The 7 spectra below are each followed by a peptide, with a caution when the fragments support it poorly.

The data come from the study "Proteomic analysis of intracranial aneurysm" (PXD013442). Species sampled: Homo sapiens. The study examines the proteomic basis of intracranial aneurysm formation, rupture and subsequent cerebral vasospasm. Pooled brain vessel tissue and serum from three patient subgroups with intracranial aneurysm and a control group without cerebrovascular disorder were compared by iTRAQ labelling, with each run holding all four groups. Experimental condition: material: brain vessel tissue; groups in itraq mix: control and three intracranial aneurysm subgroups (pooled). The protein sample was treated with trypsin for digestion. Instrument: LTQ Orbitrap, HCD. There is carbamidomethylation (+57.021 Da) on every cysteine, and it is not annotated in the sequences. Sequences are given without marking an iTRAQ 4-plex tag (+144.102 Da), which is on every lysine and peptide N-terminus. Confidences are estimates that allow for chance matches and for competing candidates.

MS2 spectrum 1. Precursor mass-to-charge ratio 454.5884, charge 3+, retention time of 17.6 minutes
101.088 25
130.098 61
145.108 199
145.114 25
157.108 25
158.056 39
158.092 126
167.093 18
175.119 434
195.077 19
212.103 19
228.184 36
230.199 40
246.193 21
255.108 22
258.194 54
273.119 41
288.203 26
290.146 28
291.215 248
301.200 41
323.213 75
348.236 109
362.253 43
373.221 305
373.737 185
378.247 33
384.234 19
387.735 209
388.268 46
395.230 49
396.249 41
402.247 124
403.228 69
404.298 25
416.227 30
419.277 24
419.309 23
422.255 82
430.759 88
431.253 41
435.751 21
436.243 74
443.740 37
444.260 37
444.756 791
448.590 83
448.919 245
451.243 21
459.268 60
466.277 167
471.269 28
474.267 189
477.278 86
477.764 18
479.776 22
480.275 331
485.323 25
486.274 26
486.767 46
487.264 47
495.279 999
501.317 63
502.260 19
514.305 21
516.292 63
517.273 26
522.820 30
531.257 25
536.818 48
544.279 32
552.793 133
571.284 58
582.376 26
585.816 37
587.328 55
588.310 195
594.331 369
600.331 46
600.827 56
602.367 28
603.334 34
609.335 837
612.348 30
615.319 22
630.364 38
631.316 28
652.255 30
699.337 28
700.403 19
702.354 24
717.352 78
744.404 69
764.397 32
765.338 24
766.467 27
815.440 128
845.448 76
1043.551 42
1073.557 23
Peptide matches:
1) LDKENAIDR (prob. 0.50)
2) LDKENALDR (prob. 0.50)
Mass alone cannot separate the I and L versions.
Peaks accounted for (best match): 145.11 [whole tag], 157.11 [y1-H2O], 158.09 [y1-NH3], 175.12 [y1], 230.20 [a1], 258.19 [b1], 273.12 [y2-NH3], 290.15 [y2], 323.21 [b3(2+)], 373.22 [b2], 384.23 [int KE-H2O], 387.74 [b4(2+)], 402.25 [int KE], 403.23 [y3], 435.75 [b5-H2O(2+)], 436.24 [b5-NH3(2+)], 444.76 [b5(2+)], 448.59 [parent-H2O(3+)], 448.92 [parent-NH3(3+)], 471.27 [b6-H2O(2+)], 474.27 [y4], 480.28 [b6(2+)], 486.27 [y7-H2O(2+)], 486.77 [y7-NH3(2+)], 487.26 [y7-NH3(2+) 13C], 495.28 [y7(2+)], 516.29 [int KEN], 517.27 [int DKE], 536.82 [b7(2+)], 544.28 [y8-NH3(2+)], 552.79 [y8(2+)], 571.28 [y5-NH3], 585.82 [b8-NH3(2+)], 587.33 [int KENA], 588.31 [y5], 594.33 [b8(2+)], 631.32 [int DKEN], 699.34 [y6-H2O], 717.35 [y6]

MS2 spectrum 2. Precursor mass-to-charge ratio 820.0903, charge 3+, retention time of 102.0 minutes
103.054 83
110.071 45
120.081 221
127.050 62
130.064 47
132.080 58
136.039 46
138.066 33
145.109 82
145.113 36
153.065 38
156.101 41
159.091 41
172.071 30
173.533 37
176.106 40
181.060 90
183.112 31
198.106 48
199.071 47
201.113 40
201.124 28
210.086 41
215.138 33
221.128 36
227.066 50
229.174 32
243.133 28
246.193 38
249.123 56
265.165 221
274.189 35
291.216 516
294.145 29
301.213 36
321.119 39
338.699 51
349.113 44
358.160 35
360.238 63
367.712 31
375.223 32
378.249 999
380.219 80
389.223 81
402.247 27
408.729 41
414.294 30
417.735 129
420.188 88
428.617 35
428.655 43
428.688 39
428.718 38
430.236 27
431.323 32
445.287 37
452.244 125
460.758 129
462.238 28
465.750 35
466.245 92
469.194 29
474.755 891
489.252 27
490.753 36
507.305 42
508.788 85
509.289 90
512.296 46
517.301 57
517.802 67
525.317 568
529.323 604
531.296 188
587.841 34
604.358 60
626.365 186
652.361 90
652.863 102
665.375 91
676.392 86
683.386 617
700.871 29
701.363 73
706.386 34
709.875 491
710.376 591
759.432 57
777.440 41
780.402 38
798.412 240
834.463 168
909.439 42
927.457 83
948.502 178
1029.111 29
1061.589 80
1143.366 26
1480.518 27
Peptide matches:
1) RLDFTGNLIEDIEDGTFSK (prob. 0.99)
Modified residues: only the fixed ones
Peaks accounted for: 120.08 [immonium F], 145.11 [whole tag], 172.07 [int GN], 215.14 [int IE-CO], 221.13 [int FT-CO], 243.13 [int IE], 249.12 [int FT], 265.17 [b3(2+)], 274.19 [y1-NH3], 291.22 [y1], 301.21 [b1], 338.70 [b4(2+)], 358.16 [int IED], 360.24 [y2-H2O], 378.25 [y2], 380.22 [b5-H2O(2+)], 389.22 [b5(2+)], 408.73 [b6-H2O(2+)], 414.29 [b2], 417.74 [b6(2+)], 420.19 [int FTGN], 465.75 [b7-H2O(2+)], 466.25 [b7-NH3(2+)], 474.76 [b7(2+)], 507.31 [y3-H2O], 512.30 [b3-NH3], 525.32 [y3], 529.32 [b3], 531.30 [b8(2+)], 587.84 [b9(2+)], 626.37 [y4], 652.36 [b10(2+)], 652.86 [b10(2+) 13C], 665.38 [y5-H2O], 676.39 [b4], 683.39 [y5], 700.87 [b11-H2O(2+)], 701.36 [b11-NH3(2+)], 709.88 [b11(2+)], 710.38 [b11(2+) 13C], 759.43 [b5-H2O], 777.44 [b5], 780.40 [y6-H2O], 798.41 [y6], 834.46 [b6], 909.44 [y7-H2O], 927.46 [y7], 948.50 [b7], 1061.59 [b8]

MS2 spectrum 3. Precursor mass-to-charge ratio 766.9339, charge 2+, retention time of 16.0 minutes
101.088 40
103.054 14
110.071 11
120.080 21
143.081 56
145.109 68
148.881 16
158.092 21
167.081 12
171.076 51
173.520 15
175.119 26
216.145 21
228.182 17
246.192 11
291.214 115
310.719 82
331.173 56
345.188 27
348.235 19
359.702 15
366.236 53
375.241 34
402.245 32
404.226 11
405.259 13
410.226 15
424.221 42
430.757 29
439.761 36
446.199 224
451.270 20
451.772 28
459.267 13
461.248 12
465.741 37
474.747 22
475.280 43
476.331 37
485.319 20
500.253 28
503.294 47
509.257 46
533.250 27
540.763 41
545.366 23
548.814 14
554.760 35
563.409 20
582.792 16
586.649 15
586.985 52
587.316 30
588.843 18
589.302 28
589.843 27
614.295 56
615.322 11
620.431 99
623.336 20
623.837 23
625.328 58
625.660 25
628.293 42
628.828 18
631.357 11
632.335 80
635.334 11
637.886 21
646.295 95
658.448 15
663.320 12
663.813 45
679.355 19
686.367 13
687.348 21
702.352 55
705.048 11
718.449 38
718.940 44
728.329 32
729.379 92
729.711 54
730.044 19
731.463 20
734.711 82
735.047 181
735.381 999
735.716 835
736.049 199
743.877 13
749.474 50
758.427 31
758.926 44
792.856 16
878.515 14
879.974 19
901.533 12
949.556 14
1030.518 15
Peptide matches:
1) QKLQDETNLR (prob. 0.90)
Modified residues: only the fixed ones
Peaks accounted for: 145.11 [whole tag], 158.09 [y1-NH3], 175.12 [y1], 402.25 [y3], 451.27 [b5(2+)], 503.29 [y4], 545.37 [b2], 623.34 [b8(2+)], 623.84 [b8(2+) 13C], 632.34 [y5], 658.45 [b3], 758.43 [parent-NH3(2+)], 758.93 [parent-NH3(2+) 13C], 901.53 [b5]

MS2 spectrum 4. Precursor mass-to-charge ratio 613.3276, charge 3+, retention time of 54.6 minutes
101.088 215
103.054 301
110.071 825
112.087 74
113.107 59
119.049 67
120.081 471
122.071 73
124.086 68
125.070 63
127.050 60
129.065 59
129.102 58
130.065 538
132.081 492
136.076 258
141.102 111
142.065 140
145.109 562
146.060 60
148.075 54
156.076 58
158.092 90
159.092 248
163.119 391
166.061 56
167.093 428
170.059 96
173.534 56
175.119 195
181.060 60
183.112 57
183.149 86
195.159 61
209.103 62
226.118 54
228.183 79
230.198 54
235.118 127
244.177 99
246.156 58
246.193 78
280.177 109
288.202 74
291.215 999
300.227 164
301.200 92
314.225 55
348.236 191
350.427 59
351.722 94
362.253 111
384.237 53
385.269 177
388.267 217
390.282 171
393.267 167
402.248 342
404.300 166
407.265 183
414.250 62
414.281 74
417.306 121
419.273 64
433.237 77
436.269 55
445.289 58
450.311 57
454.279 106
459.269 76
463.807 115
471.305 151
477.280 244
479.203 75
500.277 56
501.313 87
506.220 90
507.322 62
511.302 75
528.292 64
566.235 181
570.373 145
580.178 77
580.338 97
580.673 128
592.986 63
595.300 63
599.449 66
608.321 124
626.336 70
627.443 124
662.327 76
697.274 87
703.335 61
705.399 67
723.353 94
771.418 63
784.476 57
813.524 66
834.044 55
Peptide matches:
1) KPIWLSQMSCSGR (prob. 0.90)
Modified residues: only the fixed ones
Peaks accounted for: 112.09 [immonium R-NH3], 145.11 [whole tag], 158.09 [y1-NH3], 159.09 [immonium W], 175.12 [y1], 314.23 [b3(2+)], 407.27 [b4(2+)], 417.31 [b1], 463.81 [b5(2+)], 479.20 [y4], 507.32 [b6(2+)], 566.24 [y5], 599.45 [a3], 627.44 [b3], 697.27 [y6], 813.52 [b4]

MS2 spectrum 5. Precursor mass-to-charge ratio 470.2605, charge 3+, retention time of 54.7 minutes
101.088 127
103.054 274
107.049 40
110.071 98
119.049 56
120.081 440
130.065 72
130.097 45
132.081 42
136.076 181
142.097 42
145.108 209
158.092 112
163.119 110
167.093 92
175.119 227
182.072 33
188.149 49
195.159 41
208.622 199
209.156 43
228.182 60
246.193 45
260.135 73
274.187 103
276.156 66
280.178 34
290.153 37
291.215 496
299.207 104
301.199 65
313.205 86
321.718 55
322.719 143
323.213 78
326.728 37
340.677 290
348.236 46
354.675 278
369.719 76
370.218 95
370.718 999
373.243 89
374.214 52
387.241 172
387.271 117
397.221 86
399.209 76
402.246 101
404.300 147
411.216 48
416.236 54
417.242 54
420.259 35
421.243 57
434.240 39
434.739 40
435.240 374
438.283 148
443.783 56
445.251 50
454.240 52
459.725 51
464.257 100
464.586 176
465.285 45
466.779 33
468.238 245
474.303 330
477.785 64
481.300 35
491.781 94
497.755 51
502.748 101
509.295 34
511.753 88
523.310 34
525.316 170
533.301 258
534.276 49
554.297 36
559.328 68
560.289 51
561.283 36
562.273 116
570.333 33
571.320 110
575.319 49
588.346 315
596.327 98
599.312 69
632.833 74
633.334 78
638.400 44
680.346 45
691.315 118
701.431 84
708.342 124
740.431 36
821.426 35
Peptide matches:
1) DRYEINSLVR (prob. 0.99)
Modified residues: only the fixed ones
Peaks accounted for: 136.08 [immonium Y], 145.11 [whole tag], 158.09 [y1-NH3], 175.12 [y1], 208.62 [b2(2+)], 260.14 [b1], 274.19 [y2], 290.15 [b3(2+)], 354.68 [b4(2+)], 387.27 [y3], 399.21 [b2-NH3], 411.22 [b5(2+)], 416.24 [b2], 459.73 [b6-NH3(2+)], 464.26 [parent-H2O(3+)], 464.59 [parent-NH3(3+)], 468.24 [b6(2+)], 474.30 [y4], 502.75 [b7-H2O(2+)], 511.75 [b7(2+)], 561.28 [b3-H2O], 562.27 [b3-NH3], 570.33 [y5-H2O], 571.32 [y5-NH3], 575.32 [y9(2+)], 588.35 [y5], 680.35 [a4], 691.32 [b4-NH3], 701.43 [y6], 708.34 [b4], 821.43 [b5]

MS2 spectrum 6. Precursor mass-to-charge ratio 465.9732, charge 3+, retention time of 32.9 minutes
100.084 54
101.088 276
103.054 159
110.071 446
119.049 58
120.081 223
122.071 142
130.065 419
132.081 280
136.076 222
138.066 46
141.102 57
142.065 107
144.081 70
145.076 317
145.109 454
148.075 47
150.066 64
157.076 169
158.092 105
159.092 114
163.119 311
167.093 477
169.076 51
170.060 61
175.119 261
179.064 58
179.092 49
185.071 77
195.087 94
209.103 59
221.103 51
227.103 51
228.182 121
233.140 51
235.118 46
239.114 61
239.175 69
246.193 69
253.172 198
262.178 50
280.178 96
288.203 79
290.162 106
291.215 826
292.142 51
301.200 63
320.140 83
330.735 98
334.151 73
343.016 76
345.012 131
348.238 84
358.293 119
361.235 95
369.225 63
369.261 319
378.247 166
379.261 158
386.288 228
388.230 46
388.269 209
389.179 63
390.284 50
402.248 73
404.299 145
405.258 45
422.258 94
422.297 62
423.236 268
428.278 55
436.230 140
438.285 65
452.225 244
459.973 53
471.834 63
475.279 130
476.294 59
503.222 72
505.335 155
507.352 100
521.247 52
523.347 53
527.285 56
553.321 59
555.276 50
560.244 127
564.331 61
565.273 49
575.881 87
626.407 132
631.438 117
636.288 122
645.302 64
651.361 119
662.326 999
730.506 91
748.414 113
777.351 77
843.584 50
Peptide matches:
1) THAVLVALKR (prob. 0.90)
Modified residues: only the fixed ones
Peaks accounted for: 110.07 [immonium H], 145.11 [whole tag], 158.09 [y1-NH3], 175.12 [y1], 422.30 [y6(2+)], 459.97 [parent-H2O(3+)], 471.83 [y7(2+)], 507.35 [y8(2+)], 553.32 [b4], 575.88 [y9(2+)], 631.44 [y4], 730.51 [y5], 843.58 [y6]

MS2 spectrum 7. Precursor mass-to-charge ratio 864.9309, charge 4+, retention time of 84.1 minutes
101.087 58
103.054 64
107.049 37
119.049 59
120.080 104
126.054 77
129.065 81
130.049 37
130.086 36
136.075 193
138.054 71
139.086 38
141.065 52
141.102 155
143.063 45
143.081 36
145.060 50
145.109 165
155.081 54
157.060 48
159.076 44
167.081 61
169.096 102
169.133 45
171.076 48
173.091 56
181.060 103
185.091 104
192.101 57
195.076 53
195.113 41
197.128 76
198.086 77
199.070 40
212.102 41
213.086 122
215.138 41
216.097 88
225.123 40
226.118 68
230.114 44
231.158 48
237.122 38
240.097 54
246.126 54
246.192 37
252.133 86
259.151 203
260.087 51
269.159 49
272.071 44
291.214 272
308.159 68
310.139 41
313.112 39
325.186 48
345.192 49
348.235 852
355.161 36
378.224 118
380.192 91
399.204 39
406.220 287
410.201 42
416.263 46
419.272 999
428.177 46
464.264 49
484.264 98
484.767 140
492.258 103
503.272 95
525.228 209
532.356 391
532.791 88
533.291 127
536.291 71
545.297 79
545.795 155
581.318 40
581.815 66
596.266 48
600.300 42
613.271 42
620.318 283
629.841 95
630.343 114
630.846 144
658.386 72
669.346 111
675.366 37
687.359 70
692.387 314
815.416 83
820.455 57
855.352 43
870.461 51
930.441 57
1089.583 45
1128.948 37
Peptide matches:
1) NFPPSQDASGDLYTTSSQLTLPATQCLAGK (prob. 0.90)
Modified residues: only the fixed ones
Peaks accounted for: 120.08 [immonium F], 129.07 [int AG], 136.08 [immonium Y], 141.07 [int AS-H2O], 141.10 [int PA-CO], 145.06 [int SG], 145.11 [whole tag], 155.08 [int AT-H2O], 159.08 [int AS], 167.08 [int PS-H2O], 169.10 [int PA], 173.09 [int AT], 185.09 [int PS], 195.11 [int PP], 197.13 [int LT-H2O], 198.09 [int SQ-H2O], 212.10 [int TQ-H2O], 215.14 [int LT], 216.10 [int SQ], 230.11 [int TQ], 231.16 [a1], 259.15 [b1], 260.09 [int SGD], 291.21 [y1], 348.24 [y2], 378.22 [a2], 406.22 [b2], 410.20 [int PPSQ], 419.27 [y3], 428.18 [int PSQD], 503.27 [b3], 525.23 [int PPSQD], 532.36 [y4], 536.29 [y9-H2O(2+)], 545.30 [y9(2+)], 596.27 [int PPSQDA], 669.35 [b5-H2O], 675.37 [y5-NH3], 687.36 [b5], 692.39 [y5], 815.42 [b6], 930.44 [b7], 1089.58 [y9]